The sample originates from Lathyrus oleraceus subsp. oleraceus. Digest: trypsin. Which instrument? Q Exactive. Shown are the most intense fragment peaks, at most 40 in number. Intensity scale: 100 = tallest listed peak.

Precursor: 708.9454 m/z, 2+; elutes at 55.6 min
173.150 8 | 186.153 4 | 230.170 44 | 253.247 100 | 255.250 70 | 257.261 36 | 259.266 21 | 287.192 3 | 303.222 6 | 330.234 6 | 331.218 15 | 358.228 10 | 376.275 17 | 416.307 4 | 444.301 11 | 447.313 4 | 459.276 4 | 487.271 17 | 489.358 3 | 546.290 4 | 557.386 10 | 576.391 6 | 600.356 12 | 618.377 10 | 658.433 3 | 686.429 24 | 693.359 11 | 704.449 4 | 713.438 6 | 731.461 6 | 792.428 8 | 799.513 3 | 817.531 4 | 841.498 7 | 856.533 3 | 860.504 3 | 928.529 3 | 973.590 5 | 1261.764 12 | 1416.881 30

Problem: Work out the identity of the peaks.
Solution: {"cleaved tag": 230.170, "a1": 303.222, "b1": 331.218, "y1": 376.275, "a2": 416.307, "b2": 444.301, "y2": 447.313, "b3": 557.386, "y4": 618.377, "a4": 658.433, "b4": 686.429, "y5": 731.461, "b5": 799.513, "b6": 856.533, "y6": 860.504, "y7": 973.590, "prec": 1416.881}

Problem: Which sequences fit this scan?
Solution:
- (tmt)-TLLEIGNAK(tmt) [99%]

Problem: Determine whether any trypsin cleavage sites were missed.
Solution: The peptide contains none.

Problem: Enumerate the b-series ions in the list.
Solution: b1, b2, b3, b4, b5 and b6.

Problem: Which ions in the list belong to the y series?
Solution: y1, y2, y4, y5, y6 and y7.

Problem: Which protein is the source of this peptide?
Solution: Alpha-dioxygenase PIOX (alphaDOX1, Q5GQ66, Pisum sativum), residues 434 to 442 (other genes whose proteins hold it: 1).